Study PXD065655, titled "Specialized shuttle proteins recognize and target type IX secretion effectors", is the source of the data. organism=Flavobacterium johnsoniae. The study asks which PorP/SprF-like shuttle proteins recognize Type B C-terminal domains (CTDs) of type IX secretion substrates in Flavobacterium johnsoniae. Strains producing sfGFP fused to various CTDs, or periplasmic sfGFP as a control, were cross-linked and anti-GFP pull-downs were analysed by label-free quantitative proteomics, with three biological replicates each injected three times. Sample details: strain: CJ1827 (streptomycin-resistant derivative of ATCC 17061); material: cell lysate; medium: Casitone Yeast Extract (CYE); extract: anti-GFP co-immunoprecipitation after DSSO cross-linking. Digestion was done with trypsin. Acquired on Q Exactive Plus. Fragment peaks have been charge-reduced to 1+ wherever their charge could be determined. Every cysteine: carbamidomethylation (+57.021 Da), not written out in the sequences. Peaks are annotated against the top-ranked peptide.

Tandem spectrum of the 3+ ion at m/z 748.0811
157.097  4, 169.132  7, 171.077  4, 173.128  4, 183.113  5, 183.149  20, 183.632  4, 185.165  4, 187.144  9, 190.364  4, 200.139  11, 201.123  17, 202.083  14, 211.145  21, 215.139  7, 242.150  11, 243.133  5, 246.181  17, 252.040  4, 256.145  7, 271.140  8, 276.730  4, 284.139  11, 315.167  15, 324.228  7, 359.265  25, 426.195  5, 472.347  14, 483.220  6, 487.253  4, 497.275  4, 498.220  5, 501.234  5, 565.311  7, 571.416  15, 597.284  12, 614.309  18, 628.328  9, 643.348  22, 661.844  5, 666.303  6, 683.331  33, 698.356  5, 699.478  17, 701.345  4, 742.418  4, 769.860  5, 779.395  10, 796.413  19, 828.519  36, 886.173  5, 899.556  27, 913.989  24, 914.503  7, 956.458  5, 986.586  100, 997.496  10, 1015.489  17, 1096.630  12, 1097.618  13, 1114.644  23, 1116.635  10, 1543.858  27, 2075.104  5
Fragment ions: no ion series assigned
Rank 1: no peptide assigned
Observed mass: 2241.221 Da